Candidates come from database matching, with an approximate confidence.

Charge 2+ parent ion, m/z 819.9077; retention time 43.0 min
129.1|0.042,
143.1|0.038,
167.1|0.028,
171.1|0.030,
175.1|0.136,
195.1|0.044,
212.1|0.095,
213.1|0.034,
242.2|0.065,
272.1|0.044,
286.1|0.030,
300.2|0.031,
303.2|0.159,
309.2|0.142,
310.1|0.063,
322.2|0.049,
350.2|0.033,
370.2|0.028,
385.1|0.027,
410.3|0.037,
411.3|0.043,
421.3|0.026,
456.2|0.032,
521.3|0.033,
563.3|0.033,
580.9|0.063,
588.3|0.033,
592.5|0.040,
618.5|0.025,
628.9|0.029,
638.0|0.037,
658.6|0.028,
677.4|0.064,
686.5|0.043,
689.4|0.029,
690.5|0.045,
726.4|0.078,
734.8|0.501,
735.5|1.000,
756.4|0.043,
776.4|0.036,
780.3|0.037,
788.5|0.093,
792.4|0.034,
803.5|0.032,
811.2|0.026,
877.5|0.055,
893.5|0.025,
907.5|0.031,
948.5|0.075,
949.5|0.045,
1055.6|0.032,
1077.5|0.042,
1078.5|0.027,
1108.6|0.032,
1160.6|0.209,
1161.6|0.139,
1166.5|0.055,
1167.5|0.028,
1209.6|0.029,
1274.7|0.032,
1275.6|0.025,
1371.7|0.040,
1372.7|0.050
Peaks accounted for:
ion	m/z
a2	143.1
b2	171.1
y1	175.1
y3-NH3	286.1
y3	303.2
y12++	580.9
y6	588.3
y13++	638.0
y14++	686.5
y7	689.4
y15++	734.8
y8	776.4
y9	877.5
y10	948.5
y10 13C	949.5
b12	1108.6
y12	1160.6
y12 13C	1161.6
y13	1274.7
y13 13C	1275.6
y14	1371.7
Leading candidate: GLPPNPDATSTGLDGAR
Estimated probability: 0.99
Elemental formula: C68H111N21O26; Theoretical neutral mass: 1637.8009 Da; Mass error: -0.0 ppm; Matched intensity: 39%; Backbone bonds with an ion: 12 of 16; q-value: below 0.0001

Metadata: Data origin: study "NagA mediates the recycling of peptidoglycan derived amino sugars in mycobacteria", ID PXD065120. The biological source of the sample is Mycolicibacterium smegmatis. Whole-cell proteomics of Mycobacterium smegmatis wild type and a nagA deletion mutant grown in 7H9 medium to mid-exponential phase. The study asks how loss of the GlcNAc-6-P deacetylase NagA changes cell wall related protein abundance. Conditions of this sample: material: whole cells; medium: Middlebrook 7H9; time: mid-exponential phase (OD600 0.8); genotype: nagA deletion mutant. Protein digestion was performed with trypsin. Measured on Orbitrap Fusion. Fragment tolerance: 0.5 m/z.